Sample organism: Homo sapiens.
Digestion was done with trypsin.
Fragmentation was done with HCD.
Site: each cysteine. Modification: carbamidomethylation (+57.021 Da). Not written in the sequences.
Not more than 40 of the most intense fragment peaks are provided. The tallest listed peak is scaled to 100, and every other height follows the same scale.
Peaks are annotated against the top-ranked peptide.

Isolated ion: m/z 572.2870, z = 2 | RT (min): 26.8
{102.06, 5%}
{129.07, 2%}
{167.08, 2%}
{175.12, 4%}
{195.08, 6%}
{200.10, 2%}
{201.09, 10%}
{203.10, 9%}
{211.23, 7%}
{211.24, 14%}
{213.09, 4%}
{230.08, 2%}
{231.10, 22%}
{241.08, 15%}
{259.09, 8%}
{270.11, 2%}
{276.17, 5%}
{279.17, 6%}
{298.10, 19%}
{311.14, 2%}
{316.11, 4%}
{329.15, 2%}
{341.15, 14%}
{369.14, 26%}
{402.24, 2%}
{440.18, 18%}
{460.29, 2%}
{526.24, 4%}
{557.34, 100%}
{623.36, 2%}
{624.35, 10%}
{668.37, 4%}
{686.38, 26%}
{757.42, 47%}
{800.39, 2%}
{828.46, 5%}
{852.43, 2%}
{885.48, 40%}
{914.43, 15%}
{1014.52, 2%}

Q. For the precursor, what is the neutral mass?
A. A neutral mass of 1142.559 Da follows from (m/z − 1.00728) × 2.

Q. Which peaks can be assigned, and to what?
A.
175.12,y1
276.17,y2
460.29,y4
557.34,y5
279.17,y5^2+
686.38,y6
757.42,y7
828.46,y8
885.48,y9
1014.52,y10
259.09,b2
316.11,b3
668.37,y6-H2O
241.08,b2-H2O
298.10,b3-H2O
369.14,b4-H2O
440.18,b5-H2O
102.06,a1
231.10,a2
129.07,internal GA
200.10,internal GAA
201.09,internal AE
329.15,internal EGAA

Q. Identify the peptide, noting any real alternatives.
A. EEGAAEPALTR
ID confidence: firm, 99%

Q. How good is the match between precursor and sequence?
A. From the calculated m/z, 572.2857, an error of +2.3 ppm follows.

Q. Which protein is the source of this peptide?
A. Melanoma-associated antigen F1 (MAGEF1, Q9HAY2), residues 46 to 56.

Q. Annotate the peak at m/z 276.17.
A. The m/z 276.17 peak is y2, meaning the last 2 residues (TR), charge 1+.

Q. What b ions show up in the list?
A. b2 and b3.